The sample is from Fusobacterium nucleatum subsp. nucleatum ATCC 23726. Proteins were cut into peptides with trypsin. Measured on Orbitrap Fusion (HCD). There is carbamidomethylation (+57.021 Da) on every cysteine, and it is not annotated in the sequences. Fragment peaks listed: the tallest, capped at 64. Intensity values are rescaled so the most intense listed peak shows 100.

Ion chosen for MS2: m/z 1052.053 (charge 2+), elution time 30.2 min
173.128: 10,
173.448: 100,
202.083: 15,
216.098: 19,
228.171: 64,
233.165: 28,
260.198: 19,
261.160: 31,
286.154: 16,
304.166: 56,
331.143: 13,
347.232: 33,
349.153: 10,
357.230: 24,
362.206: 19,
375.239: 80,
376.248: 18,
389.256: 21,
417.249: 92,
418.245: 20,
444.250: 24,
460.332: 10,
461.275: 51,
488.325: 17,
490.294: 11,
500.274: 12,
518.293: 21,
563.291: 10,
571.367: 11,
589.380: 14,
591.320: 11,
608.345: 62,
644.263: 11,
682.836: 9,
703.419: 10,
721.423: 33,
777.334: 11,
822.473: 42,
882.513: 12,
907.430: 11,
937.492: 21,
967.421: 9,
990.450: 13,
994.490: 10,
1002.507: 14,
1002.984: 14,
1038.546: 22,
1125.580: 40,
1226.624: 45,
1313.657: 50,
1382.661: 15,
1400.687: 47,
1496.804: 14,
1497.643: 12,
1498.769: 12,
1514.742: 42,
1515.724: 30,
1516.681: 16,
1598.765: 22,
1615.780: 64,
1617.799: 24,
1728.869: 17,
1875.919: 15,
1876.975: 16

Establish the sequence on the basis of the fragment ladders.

At charge 2+, a precursor m/z of 1052.053 gives a neutral mass of 2102.091 Da.

y ions read from the C-terminal end; the starting point is water plus a proton (19.018):
y2 260.198: +241.180 = a gap consistent with K + L/I
y3 347.232: +87.034 = S
y4 461.275: +114.043 = N
y5 608.345: +147.070 = F
y6 721.423: +113.078 = L/I
y7 822.473: +101.050 = T
y8 937.492: +115.019 = D
y9 1038.546: +101.054 = T
y10 1125.580: +87.034 = S
y11 1226.624: +101.044 = T
y12 1313.657: +87.033 = S
y13 1400.687: +87.030 = S
y14 1514.742: +114.055 = N
y15 1615.780: +101.038 = T
y16 1728.869: +113.089 = L/I
y17 1875.919: +147.050 = F
Subtracting the last y ion from MH+: 227.18 = a gap consistent with K + V

With a proton (1.007) as the starting point, the b ladder from the N-terminus reads:
b2 228.171: +227.164 = a gap consistent with K + V
b3 375.239: +147.068 = F
b4 488.325: +113.086 = L/I
b5 589.380: +101.055 = T
b6 703.419: +114.039 = N

Combined: <gap 227.164>FLTNSSTSTDTLFNS<gap 241.180>. These steps give only the mass of each gap. L stands for leucine or isoleucine, which have the same mass.

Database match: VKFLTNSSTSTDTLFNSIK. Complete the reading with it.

227.164 Da is VK, whose residues add up to 227.163.
241.180 Da is IK, whose residues add up to 241.179.
Its calculated mass is 2102.090 Da, and the precursor gives 2102.091.

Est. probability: 0.99
Annotated peaks: 375.239 -> b3; 1615.780 -> y15; 228.171 -> b2; 608.345 -> y5; 461.275 -> y4; 1313.657 -> y12; 1400.687 -> y13; 1226.624 -> y11; 1514.742 -> y14; 822.473 -> y7; 1125.580 -> y10; 721.423 -> y6; 347.232 -> y3; 261.160 -> internal FL; 233.165 -> internal FL-28; 357.230 -> b3-18; 444.250 -> y4-17; 1038.546 -> y9; 1598.765 -> y15-17; 389.256 -> internal KFL; 937.492 -> y8; 362.206 -> internal FLT; 216.098 -> internal TN; 260.198 -> y2; 1728.869 -> y16; 488.325 -> b4; 1875.919 -> y17; 1382.661 -> b13; 202.083 -> internal NS; 1002.507 -> y18^2+; 589.380 -> b5; 331.143 -> internal FNS-18; 571.367 -> b5-18; 591.320 -> y5-17; 460.332 -> a4; 349.153 -> internal FNS; 563.291 -> y10^2+; 703.419 -> b6; 682.836 -> b13-18^2+